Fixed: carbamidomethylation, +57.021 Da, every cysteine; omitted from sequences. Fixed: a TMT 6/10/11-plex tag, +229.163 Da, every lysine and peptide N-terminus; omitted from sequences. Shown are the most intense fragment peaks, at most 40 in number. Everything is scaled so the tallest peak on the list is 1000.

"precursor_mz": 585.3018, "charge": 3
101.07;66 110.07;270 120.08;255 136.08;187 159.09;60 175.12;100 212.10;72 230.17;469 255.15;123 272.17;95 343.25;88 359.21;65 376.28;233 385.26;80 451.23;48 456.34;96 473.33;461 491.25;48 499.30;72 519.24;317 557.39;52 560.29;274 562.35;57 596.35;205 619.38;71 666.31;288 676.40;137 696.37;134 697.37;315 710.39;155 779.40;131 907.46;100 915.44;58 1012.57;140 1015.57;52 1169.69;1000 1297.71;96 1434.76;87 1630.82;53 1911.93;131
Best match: QSDPSGNYGGWK (prob. 0.99)
Formula: C72[13C]8H118N18[15N]2O24; Monoisotopic mass: 1752.8837 Da; Intensity explained: 24%; Backbone bonds with an ion: 6 of 11; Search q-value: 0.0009; Source protein: Proteasome subunit alpha type-4 (PSMA4, P25789); Peptide ends: one end was not made by the enzyme; Order not shown by the fragments: Q1-D3, P4-N7
Labelled peaks: 230.17 is tag ion; 560.29 is b_3; 376.28 is y_1; 136.08 is imm Y; 676.40 is y_4; 619.38 is y_3; 101.07 is imm Q; 159.09 is imm W; 915.44 is b_7; 562.35 is y_2

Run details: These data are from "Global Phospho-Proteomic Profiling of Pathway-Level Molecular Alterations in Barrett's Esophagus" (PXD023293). Source species: Homo sapiens. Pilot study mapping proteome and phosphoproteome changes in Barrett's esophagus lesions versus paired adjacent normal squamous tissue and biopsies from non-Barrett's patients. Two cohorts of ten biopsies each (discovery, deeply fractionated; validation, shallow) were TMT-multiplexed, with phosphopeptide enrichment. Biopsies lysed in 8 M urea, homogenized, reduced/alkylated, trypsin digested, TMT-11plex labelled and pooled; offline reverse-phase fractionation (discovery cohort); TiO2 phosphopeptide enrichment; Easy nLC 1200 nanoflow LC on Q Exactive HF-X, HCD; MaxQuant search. Recorded for this sample: material: esophageal biopsy; multiplexed: Barrett's esophagus, paired adjacent normal and non-Barrett's control biopsies. Enzyme used for proteolysis: trypsin. Instrument: Q Exactive HF-X. Charge deconvolution was applied to those fragments whose charge was readable.